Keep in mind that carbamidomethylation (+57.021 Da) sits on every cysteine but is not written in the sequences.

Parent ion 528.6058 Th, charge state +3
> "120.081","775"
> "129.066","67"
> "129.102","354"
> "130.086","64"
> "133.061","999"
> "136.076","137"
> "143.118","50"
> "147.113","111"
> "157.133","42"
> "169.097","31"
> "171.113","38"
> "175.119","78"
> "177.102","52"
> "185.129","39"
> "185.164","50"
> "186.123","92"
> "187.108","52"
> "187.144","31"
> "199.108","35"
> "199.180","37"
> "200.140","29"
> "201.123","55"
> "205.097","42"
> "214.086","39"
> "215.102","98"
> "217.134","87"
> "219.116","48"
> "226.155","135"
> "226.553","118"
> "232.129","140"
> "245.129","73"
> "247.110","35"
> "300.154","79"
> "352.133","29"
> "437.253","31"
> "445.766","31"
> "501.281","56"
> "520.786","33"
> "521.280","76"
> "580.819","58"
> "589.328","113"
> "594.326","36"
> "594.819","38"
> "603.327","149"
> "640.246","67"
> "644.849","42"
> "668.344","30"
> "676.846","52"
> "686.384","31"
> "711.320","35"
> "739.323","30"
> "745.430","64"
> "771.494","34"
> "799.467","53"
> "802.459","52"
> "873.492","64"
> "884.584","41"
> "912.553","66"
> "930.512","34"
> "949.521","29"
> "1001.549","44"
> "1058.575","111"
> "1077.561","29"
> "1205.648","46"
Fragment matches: y1 +N 133.061, y2 +V 232.129, y6 711.320, b2 +KP 226.155, b6 745.430, b7 +G 802.459, b8 +A 873.492, b8(2+) 437.253, b9 +Q 1001.549, b9(2+) 501.281, b10 +G 1058.575, b11 +F 1205.648, b11(2+) 603.327, b12(2+) +M[Oxidation] 676.846, y2-17 215.102, b10-18(2+) 520.786, b10-17(2+) 521.280, b11-18(2+) 594.326, b11-17(2+) 594.819, internal-GA 129.066, internal-FG-28 177.102, internal-FG 205.097, internal-PF-28 217.134, internal-M[Oxidation]V-28 219.116, internal-PF 245.129, internal-M[Oxidation]V 247.110, internal-GFM[Oxidation] 352.133, immonium F 120.081
Possible identities:
* KPKPFFGAQGFM[Oxidation]VN (99%)
PTMs: oxidation on M12
Chemical formula: C75H110N18O18S
Monoisotopic mass: 1582.7966 Da
Precursor error: -0.7 ppm
Source protein: Maltose-binding periplasmic protein (Ferpe_0984, H9UC51)
Residues: 275-288
Residues whose order the peaks leave open: K1-P2, K3-F6

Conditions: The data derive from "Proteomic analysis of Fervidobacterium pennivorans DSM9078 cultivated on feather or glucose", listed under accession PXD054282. The material is from Fervidobacterium pennivorans DSM 9078. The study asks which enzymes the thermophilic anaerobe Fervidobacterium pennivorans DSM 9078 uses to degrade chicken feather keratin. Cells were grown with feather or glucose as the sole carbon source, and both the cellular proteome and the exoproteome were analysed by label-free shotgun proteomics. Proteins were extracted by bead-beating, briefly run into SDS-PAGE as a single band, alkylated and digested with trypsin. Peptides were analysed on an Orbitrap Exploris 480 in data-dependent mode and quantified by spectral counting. The sample: strain: DSM 9078; genome: CP003260. The proteins had been digested by trypsin. The instrument was Orbitrap Exploris 480.